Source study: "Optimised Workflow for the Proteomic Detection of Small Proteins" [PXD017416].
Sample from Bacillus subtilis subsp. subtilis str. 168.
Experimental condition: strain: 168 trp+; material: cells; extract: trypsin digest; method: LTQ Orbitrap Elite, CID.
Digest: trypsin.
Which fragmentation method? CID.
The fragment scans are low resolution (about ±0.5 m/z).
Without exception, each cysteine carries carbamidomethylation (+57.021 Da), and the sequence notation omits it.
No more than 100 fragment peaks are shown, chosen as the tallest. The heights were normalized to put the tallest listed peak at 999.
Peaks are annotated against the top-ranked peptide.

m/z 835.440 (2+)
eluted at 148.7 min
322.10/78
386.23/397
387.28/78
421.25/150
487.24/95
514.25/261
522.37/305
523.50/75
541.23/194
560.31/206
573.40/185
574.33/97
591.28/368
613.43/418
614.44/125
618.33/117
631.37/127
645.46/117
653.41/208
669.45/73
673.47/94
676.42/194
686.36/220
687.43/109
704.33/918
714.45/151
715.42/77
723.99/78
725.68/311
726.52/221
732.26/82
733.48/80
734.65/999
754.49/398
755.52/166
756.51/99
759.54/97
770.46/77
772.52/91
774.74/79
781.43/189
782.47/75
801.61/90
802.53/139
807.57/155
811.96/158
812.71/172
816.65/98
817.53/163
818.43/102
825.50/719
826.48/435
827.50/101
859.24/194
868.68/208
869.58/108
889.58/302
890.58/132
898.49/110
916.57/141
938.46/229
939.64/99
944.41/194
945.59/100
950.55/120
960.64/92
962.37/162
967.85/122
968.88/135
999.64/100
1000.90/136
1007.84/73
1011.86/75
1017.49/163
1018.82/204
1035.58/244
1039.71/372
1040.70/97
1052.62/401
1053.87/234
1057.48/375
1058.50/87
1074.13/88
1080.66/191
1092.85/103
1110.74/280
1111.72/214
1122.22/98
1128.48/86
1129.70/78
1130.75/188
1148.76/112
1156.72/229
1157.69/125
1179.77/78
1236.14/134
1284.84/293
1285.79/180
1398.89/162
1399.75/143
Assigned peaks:
y2: 322.10
y3: 421.25
y4: 522.37
y5: 653.41
y6: 754.49
y7: 825.50
y8: 938.46
y9: 1039.71
y10: 1110.74
y13++: 734.65
b5: 560.31
b6: 631.37
b9: 916.57
b11: 1148.76
b6-H2O: 613.43
b7-H2O: 714.45
b9-H2O: 898.49
b10-H2O: 999.64
y4 13C: 523.50
b6-H2O 13C: 614.44
y6 13C: 755.52
y8 13C: 939.64
y9 13C: 1040.70
y10 13C: 1111.72
Candidates, best first:
1. MAPFIATLATMTVFR, 99%
PTMs: none; Formula: C77H124N18O19S2; Matched intensity: 32%; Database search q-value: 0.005; From protein: Ribose import permease protein RbsC (rbsC, P36948); Taxon: Bacillus subtilis; Neutral mass: 1668.865 Da